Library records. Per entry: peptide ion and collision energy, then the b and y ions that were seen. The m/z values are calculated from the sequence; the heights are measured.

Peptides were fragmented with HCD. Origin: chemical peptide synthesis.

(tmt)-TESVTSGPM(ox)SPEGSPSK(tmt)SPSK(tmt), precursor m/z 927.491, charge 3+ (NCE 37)
m/z 331.22 y 0.34 ann b1
m/z 376.28 y 0.33 ann y1
m/z 460.26 y 0.62 ann b2
m/z 463.31 y 0.11 ann y2
m/z 502.83 y 0.10 ann y5++
m/z 547.29 y 1.00 ann b3
m/z 560.36 y 0.97 ann y3
m/z 594.87 y 0.70 ann y7++
m/z 638.39 y 0.13 ann y8++
m/z 646.36 y 0.78 ann b4
m/z 647.39 y 0.69 ann y4
m/z 666.90 y 0.34 ann y9++
m/z 731.42 y 0.04 ann y10++
m/z 747.41 y 0.56 ann b5
m/z 779.95 y 0.57 ann y11++
m/z 823.46 y 0.15 ann y12++
m/z 834.44 y 0.40 ann b6
m/z 891.46 y 0.83 ann b7
m/z 945.51 y 0.02 ann y14++
m/z 988.51 y 0.08 ann b8
m/z 1004.65 y 0.10 ann y5
m/z 1017.53 y 0.02 ann y16++
m/z 1068.06 y 0.01 ann y17++
m/z 1091.68 y 0.09 ann y6
m/z 1135.55 y 0.04 ann b9
m/z 1159.58 y 0.05 ann b19++
m/z 1188.74 y 0.45 ann y7
m/z 1222.58 y 0.03 ann b10
m/z 1275.77 y 0.06 ann y8
m/z 1332.79 y 0.14 ann y9
m/z 1461.83 y 0.04 ann y10
m/z 1558.88 y 0.15 ann y11
m/z 1645.92 y 0.03 ann y12

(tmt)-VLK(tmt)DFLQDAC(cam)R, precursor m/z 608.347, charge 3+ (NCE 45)
m/z 175.12 y 0.62 ann y1
m/z 329.24 y 0.45 ann b1
m/z 335.15 y 0.12 ann y2
m/z 400.29 y 0.07 ann b3++
m/z 406.19 y 1.00 ann y3
m/z 442.32 y 0.18 ann b2
m/z 457.81 y 0.99 ann b4++
m/z 521.21 y 0.11 ann y4
m/z 531.34 y 0.35 ann b5++
m/z 587.88 y 0.13 ann b6++
m/z 649.27 y 0.08 ann y5
m/z 651.91 y 0.07 ann b7++
m/z 709.43 y 0.15 ann b8++
m/z 747.90 y 0.03 ann y10++
m/z 762.36 y 0.08 ann y6
m/z 909.42 y 0.45 ann y7
m/z 914.61 y 0.03 ann b4
m/z 1024.45 y 0.11 ann y8
m/z 1494.79 y 0.04 ann y10

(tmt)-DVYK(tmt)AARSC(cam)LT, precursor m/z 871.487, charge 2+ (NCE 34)
m/z 345.20 y 0.75 ann b1
m/z 444.27 y 0.23 ann b2
m/z 518.32 y 0.08 ann b5++
m/z 553.83 y 0.10 ann b6++
m/z 568.33 y 0.05 ann y8++
m/z 607.33 y 0.12 ann b3
m/z 631.88 y 0.26 ann b7++
m/z 636.31 y 0.06 ann y5
m/z 649.86 y 0.08 ann y9++
m/z 675.40 y 0.08 ann b8++
m/z 699.39 y 1.00 ann y10++
m/z 707.35 y 0.08 ann y6
m/z 755.42 y 0.24 ann b9++
m/z 778.39 y 0.13 ann y7
m/z 811.96 y 0.27 ann b10++
m/z 964.59 y 0.11 ann b4
m/z 1035.62 y 0.06 ann b5
m/z 1106.66 y 0.04 ann b6
m/z 1135.65 y 0.08 ann y8
m/z 1298.71 y 0.11 ann y9
m/z 1397.78 y 0.14 ann y10

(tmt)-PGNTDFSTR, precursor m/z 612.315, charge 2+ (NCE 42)
m/z 175.12 y 0.91 ann y1
m/z 276.17 y 0.10 ann y2
m/z 363.20 y 0.08 ann y3
m/z 384.24 y 0.10 ann b2
m/z 498.29 y 0.18 ann b3
m/z 510.27 y 1.00 ann y4
m/z 599.34 y 0.10 ann b4
m/z 625.29 y 0.06 ann y5
m/z 714.36 y 0.79 ann b5
m/z 840.38 y 0.03 ann y7
m/z 861.43 y 0.10 ann b6
m/z 897.41 y 0.08 ann y8
m/z 948.46 y 0.05 ann b7

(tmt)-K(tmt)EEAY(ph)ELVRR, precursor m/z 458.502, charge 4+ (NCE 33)
m/z 166.11 y 0.21 ann y2++
m/z 175.12 y 0.46 ann y1
m/z 215.65 y 0.40 ann y3++
m/z 272.19 y 0.59 ann y4++
m/z 294.22 y 0.05 ann b1++
m/z 331.22 y 0.06 ann y2
m/z 336.71 y 0.08 ann y5++
m/z 358.74 y 0.18 ann b2++
m/z 423.26 y 0.62 ann b3++
m/z 430.29 y 0.14 ann y3
m/z 493.74 y 0.12 ann y7++
m/z 552.96 y 0.80 ann b9+++
m/z 580.29 y 0.64 ann b5++
m/z 622.79 y 0.09 ann y9++
m/z 644.81 y 1.00 ann b6++
m/z 701.36 y 0.28 ann b7++
m/z 750.89 y 0.11 ann b8++

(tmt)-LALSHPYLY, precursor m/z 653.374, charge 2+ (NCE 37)
m/z 182.08 y 0.03 ann y1
m/z 295.17 y 0.10 ann y2
m/z 343.25 y 0.15 ann b1
m/z 376.24 y 0.71 ann b5++
m/z 414.29 y 0.31 ann b2
m/z 424.76 y 0.11 ann b6++
m/z 458.23 y 0.01 ann y3
m/z 506.29 y 0.16 ann b7++
m/z 527.38 y 0.42 ann b3
m/z 555.28 y 0.05 ann y4
m/z 562.84 y 0.02 ann b8++
m/z 614.41 y 1.00 ann b4
m/z 751.47 y 0.36 ann b5

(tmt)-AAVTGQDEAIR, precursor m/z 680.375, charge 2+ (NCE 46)
m/z 175.12 y 1.00 ann y1
m/z 288.20 y 0.11 ann y2
m/z 301.21 y 0.67 ann b1
m/z 359.24 y 0.34 ann y3
m/z 372.24 y 0.85 ann b2
m/z 471.31 y 0.61 ann b3
m/z 488.28 y 0.65 ann y4
m/z 572.36 y 0.37 ann b4
m/z 603.31 y 0.06 ann y5
m/z 629.38 y 0.17 ann b5
m/z 731.37 y 0.01 ann y6
m/z 757.44 y 0.08 ann b6
m/z 788.39 y 0.08 ann y7
m/z 872.47 y 0.27 ann b7
m/z 889.44 y 0.07 ann y8
m/z 988.51 y 0.03 ann y9
m/z 1001.51 y 0.09 ann b8
m/z 1059.54 y 0.05 ann y10
m/z 1072.55 y 0.02 ann b9

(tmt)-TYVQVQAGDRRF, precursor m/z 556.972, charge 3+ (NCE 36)
m/z 239.65 y 1.00 ann y3++
m/z 322.19 y 0.06 ann y2
m/z 331.22 y 0.12 ann b1
m/z 425.22 y 0.02 ann y7++
m/z 474.75 y 0.02 ann y8++
m/z 478.29 y 0.12 ann y3
m/z 494.28 y 0.37 ann b2
m/z 538.78 y 0.02 ann y9++
m/z 588.32 y 0.02 ann y10++
m/z 593.35 y 0.57 ann b3
m/z 669.85 y 0.08 ann y11++
m/z 674.36 y 0.04 ann b10++
m/z 721.41 y 0.55 ann b4
m/z 820.48 y 0.16 ann b5
m/z 948.54 y 0.04 ann b6
m/z 1191.62 y 0.16 ann b9